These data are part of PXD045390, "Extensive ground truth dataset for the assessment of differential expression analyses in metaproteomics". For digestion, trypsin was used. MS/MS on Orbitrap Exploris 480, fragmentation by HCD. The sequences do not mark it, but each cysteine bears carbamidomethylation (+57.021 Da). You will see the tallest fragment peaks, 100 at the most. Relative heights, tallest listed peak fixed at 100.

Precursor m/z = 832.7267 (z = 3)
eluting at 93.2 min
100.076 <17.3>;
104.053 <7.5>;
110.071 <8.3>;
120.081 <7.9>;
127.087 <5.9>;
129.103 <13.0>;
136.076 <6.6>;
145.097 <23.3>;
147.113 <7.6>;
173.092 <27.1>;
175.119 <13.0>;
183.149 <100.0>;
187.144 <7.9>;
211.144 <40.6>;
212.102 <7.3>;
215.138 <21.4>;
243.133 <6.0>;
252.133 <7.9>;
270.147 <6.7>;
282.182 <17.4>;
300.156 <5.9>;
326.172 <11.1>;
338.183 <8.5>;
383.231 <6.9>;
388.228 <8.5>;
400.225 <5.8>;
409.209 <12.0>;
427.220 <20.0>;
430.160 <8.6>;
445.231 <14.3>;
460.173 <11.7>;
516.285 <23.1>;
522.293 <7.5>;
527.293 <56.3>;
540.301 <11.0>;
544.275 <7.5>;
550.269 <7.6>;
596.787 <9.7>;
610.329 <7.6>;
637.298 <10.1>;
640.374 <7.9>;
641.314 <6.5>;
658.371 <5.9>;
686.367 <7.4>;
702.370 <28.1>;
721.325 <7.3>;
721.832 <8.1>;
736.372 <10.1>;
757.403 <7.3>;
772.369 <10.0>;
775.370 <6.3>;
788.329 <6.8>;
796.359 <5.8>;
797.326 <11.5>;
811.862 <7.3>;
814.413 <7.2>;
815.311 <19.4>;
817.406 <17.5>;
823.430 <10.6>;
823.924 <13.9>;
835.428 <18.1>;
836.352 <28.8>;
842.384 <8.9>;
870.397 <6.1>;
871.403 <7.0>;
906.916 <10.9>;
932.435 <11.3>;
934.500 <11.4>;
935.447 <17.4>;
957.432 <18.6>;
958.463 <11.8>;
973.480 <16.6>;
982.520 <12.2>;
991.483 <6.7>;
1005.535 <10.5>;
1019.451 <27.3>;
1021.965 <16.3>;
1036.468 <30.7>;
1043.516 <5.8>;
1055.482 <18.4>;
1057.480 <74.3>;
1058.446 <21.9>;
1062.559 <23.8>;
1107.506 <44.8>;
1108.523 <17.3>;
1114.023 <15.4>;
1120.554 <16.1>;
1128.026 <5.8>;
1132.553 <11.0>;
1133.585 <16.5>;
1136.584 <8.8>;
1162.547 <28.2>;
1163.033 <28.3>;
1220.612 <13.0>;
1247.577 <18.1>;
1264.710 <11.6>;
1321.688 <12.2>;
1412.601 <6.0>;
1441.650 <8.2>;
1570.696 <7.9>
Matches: {"ATPIAETEIEGHDLSDDWGAAAAR": "confident"}
Theoretical neutral mass: 2495.1565 Da | Cleavages seen: 18 of 23 | Neutral mass: 2495.158 Da
Annotated peaks: 110.071 -> imm H, 145.097 -> a2, 173.092 -> b2, 175.119 -> y1, 252.133 -> b3-H2O, 270.147 -> b3, 282.182 -> internal-PIA, 300.156 -> internal-IEG, 383.231 -> b4, 388.228 -> y4, 409.209 -> y8^2, 516.285 -> y6, 641.314 -> internal-PIAETE, 702.370 -> y7, 721.325 -> y14^2, 721.832 -> y14^2 13C, 775.370 -> y22^3, 817.406 -> y8, 842.384 -> y16^2, 906.916 -> y17^2, 932.435 -> y9, 957.432 -> y18^2, 1019.451 -> y10, 1021.965 -> y19^2, 1057.480 -> y20^2, 1114.023 -> y21^2, 1132.553 -> y11, 1162.547 -> y22^2, 1247.577 -> y12, 1441.650 -> y14, 1570.696 -> y15